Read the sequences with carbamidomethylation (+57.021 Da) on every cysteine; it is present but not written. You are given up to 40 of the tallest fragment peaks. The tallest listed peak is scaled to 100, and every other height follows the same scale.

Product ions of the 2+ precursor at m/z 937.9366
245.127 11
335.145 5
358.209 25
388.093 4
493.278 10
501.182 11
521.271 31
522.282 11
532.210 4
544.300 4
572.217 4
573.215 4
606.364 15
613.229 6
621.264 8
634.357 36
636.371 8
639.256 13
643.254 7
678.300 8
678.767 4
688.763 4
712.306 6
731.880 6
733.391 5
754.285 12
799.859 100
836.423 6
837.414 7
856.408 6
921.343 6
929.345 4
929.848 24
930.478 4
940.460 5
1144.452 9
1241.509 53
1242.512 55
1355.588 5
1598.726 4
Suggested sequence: YLPFLPSTEDVYDCR [99%]
Elemental formula: C85H123N19O27S
Calculated monoisotopic mass: 1873.8557 Da
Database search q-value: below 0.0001
Protein: HLA class II histocompatibility antigen, DR alpha chain (HLA-DRA, P01903)
Position in protein: 175-189
Protein's organism: Homo sapiens
Order not fixed by the main ion series: P3-F4, S7-D10, Y12-D13, C14-R15
Peak identities: 799.86: y13++; 1242.51: y10 iso1; 1241.51: y10; 634.36: b5; 521.27: b4; 358.21: internal LPF; 606.36: a5; 245.13: internal PF; 493.28: a4; 1144.45: y9; 621.26: y10++; 856.41: y14++; 613.23: y4; 712.31: y5; 335.15: y2; 1598.73: y13

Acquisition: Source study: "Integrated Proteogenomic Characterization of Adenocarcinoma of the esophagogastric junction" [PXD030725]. The sample is from Homo sapiens. Sample details: material: esophagogastric junction tissue. The digestion used trypsin. Instrument = autoflex.